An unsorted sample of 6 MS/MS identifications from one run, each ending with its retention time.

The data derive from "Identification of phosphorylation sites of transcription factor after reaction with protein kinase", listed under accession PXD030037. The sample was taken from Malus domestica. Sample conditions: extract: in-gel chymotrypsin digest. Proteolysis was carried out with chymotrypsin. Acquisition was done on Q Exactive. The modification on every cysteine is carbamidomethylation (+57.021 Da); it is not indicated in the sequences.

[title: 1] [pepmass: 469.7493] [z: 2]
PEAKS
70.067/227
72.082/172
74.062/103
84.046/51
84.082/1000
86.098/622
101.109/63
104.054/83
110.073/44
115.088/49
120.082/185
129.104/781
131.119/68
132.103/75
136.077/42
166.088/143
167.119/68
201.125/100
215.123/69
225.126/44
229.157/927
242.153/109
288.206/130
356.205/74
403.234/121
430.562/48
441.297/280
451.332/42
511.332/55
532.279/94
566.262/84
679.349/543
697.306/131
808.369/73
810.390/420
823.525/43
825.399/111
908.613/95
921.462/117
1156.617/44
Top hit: KMFEDRL (prob. 0.99)
Peak labels: immonium K-NH3 = 84.082; immonium L/I = 86.098; y5 = 679.349; y6 = 810.390; immonium F = 120.082; y2 = 288.206; y3 = 403.234; y4 = 532.279; immonium M = 104.054; y1 = 132.103; a1 = 101.109; immonium E-H2O = 84.046
Retention time: 28.1 min

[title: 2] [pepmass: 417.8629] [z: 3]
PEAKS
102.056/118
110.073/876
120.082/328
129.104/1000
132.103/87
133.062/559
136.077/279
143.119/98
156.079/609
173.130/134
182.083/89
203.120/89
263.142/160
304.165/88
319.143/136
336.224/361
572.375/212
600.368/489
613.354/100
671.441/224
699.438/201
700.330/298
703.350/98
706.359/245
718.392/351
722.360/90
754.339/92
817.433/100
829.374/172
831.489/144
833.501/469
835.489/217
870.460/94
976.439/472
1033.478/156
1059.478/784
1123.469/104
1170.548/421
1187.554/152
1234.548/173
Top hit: KM[Oxidation]FEDRLCH (prob. 0.99)
Peak labels: immonium H = 110.073; y8-CH4SO = 1059.478; y1 = 156.079; y7 = 976.439; immonium F = 120.082; y5 = 700.330; y6 = 829.374; immonium E = 102.056; y8 = 1123.469
Retention time: 18.0 min

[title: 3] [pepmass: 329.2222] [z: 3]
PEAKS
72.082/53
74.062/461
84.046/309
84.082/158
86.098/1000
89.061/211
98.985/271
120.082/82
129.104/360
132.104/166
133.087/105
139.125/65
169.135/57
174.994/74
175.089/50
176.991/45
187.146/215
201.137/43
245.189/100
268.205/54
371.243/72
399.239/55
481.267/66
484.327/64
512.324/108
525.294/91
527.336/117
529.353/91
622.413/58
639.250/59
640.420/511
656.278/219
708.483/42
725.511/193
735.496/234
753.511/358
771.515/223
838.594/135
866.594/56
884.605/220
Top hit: TLREIKLL (prob. 0.95)
Peak labels: immonium L/I = 86.098; a1 = 74.062; y6-H2O = 753.511; immonium E-H2O = 84.046; y6 = 771.515; y7 = 884.605; y3++ = 187.146; y1 = 132.104; immonium K-NH3 = 84.082; int REIK = 527.336; int LREI = 512.324; y2 = 245.189; b3 = 371.243; y7-H2O = 866.594; int LRE = 399.239
Retention time: 38.5 min

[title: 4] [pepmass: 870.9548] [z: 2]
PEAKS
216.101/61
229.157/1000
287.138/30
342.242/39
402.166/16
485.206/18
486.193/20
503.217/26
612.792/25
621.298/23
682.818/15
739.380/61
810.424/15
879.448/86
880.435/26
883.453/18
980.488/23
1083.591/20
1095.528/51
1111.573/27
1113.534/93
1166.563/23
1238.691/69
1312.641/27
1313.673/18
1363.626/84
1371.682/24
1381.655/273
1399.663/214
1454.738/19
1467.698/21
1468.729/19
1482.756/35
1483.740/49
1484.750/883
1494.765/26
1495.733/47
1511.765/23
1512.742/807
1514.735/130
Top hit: TNAN[Deamidated]TPDRLQ[Deamidated]QASLPL (prob. 0.95)
Peak labels: y2 = 229.157; a14 = 1484.750; b14 = 1512.742; b13-H2O = 1381.655; b13 = 1399.663; b10 = 1113.534; y11 = 1238.691; int PDRLQ[Deamidated]Q = 739.380; b2 = 216.101; b10-H2O = 1095.528; b14-NH3 = 1495.733; y3 = 342.242; b3 = 287.138; b12 = 1312.641; b5 = 503.217; b11-NH3++ = 612.792; b11++ = 621.298; b5-NH3 = 486.193; b5-H2O = 485.206; b4 = 402.166
Retention time: 42.8 min

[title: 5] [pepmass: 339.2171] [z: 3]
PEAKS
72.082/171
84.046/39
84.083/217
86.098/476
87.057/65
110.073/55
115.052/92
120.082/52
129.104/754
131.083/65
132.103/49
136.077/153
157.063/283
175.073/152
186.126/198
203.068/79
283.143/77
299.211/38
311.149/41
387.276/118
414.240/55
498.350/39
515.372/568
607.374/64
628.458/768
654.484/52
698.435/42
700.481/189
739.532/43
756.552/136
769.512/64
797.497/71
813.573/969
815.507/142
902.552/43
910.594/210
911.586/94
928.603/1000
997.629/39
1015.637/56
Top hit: SDGKIKRVL (prob. 0.99)
Peak labels: y8 = 928.603; y7 = 813.573; y5 = 628.458; y4 = 515.372; immonium L/I = 86.098; immonium K-NH3 = 84.083; y8-H2O = 910.594; int GK = 186.126; immonium V = 72.082; a2 = 175.073; y6 = 756.552; y3 = 387.276; b2 = 203.068; p = 1015.637; int DGKI = 414.240; y1 = 132.103; y6-NH3 = 739.532; int GKI = 299.211
Retention time: 17.7 min

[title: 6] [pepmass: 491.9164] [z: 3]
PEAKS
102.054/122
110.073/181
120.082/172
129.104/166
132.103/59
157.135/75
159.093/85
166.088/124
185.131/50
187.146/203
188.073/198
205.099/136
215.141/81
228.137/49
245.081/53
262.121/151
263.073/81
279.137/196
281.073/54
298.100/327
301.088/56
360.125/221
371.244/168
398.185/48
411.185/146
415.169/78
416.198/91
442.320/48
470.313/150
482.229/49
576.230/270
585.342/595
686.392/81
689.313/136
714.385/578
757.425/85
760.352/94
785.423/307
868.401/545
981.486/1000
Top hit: RITVDEALCHPY (prob. 0.99)
Peak labels: b5 = 585.342; b6 = 714.385; b7 = 785.423; y4 = 576.230; y2 = 279.137; immonium H = 110.073; b3 = 371.244; b4 = 470.313; int LCH = 411.185; y5 = 689.313; y6 = 760.352; y3 = 416.198; a7 = 757.425; a6 = 686.392; a4 = 442.320; y3-H2O = 398.185
Retention time: 34.6 min